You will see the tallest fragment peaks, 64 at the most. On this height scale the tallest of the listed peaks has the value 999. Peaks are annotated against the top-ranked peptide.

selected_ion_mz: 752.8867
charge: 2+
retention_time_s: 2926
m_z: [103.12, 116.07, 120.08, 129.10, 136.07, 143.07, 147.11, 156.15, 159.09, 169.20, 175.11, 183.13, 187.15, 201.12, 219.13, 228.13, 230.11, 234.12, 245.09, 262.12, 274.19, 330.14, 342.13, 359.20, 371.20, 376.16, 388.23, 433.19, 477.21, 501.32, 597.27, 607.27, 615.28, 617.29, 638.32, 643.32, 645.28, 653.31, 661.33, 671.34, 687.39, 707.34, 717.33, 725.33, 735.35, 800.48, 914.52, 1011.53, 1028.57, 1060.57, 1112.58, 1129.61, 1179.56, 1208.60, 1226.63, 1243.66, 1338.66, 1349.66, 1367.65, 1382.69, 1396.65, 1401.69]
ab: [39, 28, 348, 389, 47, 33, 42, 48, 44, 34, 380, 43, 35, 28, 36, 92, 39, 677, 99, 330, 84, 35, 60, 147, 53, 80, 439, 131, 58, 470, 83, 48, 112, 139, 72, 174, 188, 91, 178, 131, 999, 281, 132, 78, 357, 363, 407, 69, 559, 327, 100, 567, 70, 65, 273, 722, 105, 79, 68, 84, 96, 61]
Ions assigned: 274.19 -> y2 | 388.23 -> y3 | 501.32 -> y4 | 687.39 -> y5 | 800.48 -> y6 | 914.52 -> y7 | 1028.57 -> y8 | 1129.61 -> y9 | 1243.66 -> y10 | 262.12 -> b2 | 376.16 -> b3 | 477.21 -> b4 | 371.20 -> y3-NH3 | 1011.53 -> y8-NH3 | 1112.58 -> y9-NH3 | 1226.63 -> y10-NH3 | 245.09 -> b2-NH3 | 234.12 -> a2 | 228.13 -> internal-NL | 330.14 -> internal-NTN | 120.08 -> F immonium | 159.09 -> W immonium
Proposed peptides:
1. NFNTNNLWINVR (99%)
Elemental formula: C67H101N21O19; Calculated mass: 1503.7583 Da; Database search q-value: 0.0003; Neutral mass: 1503.759 Da

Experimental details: Peptides were produced with trypsin as the protease.